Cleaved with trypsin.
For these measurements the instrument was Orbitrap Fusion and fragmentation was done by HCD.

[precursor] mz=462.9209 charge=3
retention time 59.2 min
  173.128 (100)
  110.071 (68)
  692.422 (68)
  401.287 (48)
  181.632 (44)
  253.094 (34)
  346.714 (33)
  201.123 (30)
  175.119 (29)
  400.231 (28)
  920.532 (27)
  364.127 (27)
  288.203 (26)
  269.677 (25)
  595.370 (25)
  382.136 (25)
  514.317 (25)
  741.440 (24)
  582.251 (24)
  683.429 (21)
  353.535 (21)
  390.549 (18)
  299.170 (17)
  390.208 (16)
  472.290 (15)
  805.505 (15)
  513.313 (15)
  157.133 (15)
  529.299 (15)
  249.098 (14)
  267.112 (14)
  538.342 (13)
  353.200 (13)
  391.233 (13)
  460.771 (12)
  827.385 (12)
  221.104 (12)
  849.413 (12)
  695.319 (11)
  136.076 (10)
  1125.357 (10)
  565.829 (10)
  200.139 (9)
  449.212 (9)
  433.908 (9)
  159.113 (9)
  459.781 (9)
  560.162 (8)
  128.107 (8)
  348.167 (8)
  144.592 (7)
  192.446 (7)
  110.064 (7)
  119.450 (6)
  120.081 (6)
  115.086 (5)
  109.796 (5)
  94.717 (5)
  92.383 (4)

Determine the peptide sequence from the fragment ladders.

The uncharged mass of the precursor at m/z 462.9209 (3+) is 1385.741 Da.

y series from the C-terminal end, starting value H2O + H+ (19.018):
y1 175.119: +156.101 = R
y2 288.203: +113.084 = L/I
y3 401.287: +113.084 = L/I
y4 538.342: +137.055 = H
y5 595.370: +57.028 = G
y6 692.422: +97.052 = P
y7 805.505: +113.083 = L/I
y8 920.532: +115.027 = D
What remains between the final y ion and the whole peptide (MH+)? 466.22 = an unresolved gap

Stepping through the b ions from the N-terminus, beginning from a proton (1.007):
b2 201.123: +200.116 = a gap, perhaps L/I + S, or T + V
b? 582.251: +381.128 = an unresolved gap
b? 849.413: +267.162 = an unresolved gap

From b 201.123, y 920.532 and the neutral mass: 266.10 = a gap, perhaps E + H

Together the steps give [200.116][266.10]DLPGHLLR, with each open stretch written as its mass. Read L as L or I.

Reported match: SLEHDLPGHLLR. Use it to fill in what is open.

SL accounts for the 200.116 gap (calc. 200.116).
EH accounts for the 266.10 gap (calc. 266.102).
Peptide mass: 1385.742 Da (calculated).

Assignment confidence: 99%
Peak assignments: 110.071 [imm H]; 173.128 [a2]; 175.119 [y1]; 201.123 [b2]; 253.094 [int(HD)]; 269.677 [y4 2+]; 288.203 [y2]; 346.714 [y6 2+]; 353.200 [y9 3+]; 364.127 [int(EHD-H2O)]; 382.136 [int(EHD)]; 401.287 [y3]; 433.908 [y11 3+]; 449.212 [b4-H2O]; 460.771 [y8 2+]; 529.299 [y9 2+]; 538.342 [y4]; 582.251 [b5]; 595.370 [y5]; 692.422 [y6]; 805.505 [y7]; 849.413 [b8]; 920.532 [y8]